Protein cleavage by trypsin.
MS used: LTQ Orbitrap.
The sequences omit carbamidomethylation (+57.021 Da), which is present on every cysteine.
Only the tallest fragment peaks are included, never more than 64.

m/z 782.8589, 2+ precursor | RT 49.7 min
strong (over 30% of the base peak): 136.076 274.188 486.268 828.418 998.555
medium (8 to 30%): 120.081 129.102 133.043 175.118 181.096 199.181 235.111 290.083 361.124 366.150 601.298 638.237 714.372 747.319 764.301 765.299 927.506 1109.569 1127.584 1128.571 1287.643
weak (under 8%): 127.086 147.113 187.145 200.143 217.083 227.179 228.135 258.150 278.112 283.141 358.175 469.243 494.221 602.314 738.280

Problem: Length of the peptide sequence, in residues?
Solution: Its length is 14 residues.

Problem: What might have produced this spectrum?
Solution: GGYCEAVNLDPDVR, probability 99%

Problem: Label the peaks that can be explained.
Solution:
Imm-C(cam)	133.043
Imm-Y	136.076
y(1)	175.118
internal NL	228.135
y(2)	274.188
b(3)	278.112
internal CE	290.083
y(4)-NH3	469.243
y(4)	486.268
y(5)	601.298
y(6)	714.372
y(7)	828.418
y(8)	927.506
y(10)-H2O	1109.569
y(10)	1127.584

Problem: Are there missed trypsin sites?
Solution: Count: 0.

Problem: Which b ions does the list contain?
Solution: b3.

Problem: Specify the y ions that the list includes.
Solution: y1, y2, y4, y5, y6, y7, y8 and y10.